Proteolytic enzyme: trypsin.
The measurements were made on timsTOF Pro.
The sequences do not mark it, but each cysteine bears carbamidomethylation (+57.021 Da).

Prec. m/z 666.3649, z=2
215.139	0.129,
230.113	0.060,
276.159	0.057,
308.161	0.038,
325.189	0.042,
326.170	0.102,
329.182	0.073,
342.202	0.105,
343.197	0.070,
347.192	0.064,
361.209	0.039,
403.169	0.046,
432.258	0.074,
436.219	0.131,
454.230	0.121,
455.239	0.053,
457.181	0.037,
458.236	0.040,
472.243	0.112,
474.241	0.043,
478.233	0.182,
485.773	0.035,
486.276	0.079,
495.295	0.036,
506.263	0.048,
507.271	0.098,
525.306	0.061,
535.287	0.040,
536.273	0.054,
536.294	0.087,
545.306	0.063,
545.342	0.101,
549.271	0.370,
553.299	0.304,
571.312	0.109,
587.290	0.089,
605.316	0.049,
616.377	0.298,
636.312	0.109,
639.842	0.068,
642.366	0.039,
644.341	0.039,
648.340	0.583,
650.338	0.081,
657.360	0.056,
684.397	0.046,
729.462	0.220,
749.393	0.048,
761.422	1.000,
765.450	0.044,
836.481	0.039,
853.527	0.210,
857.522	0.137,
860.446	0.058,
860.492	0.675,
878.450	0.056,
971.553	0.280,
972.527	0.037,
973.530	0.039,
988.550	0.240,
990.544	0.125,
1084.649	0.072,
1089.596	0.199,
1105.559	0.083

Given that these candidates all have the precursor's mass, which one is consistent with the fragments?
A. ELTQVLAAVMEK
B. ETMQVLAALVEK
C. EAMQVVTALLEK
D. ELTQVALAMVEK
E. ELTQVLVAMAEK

The answer is ELTQVLVAMAEK, option E.

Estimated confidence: 99%
Identified fragments:
- 276.159: y2
- 347.192: y3
- 478.233: y4
- 549.271: y5
- 648.340: y6
- 761.422: y7
- 860.492: y8
- 988.550: y9
- 1089.596: y10
- 545.306: y10²⁺
- 472.243: b4
- 571.312: b5
- 684.397: b6
- 329.182: y3-H2O
- 485.773: y9-H2O²⁺
- 536.294: y10-H2O²⁺
- 326.170: b3-H2O
- 454.230: b4-H2O
- 553.299: b5-H2O
- 765.450: b7-H2O
- 836.481: b8-H2O
- 215.139: a2
- 657.360: p-H2O²⁺
- 230.113: internal TQ
- 325.189: internal LTQ-H2O
- 343.197: internal LTQ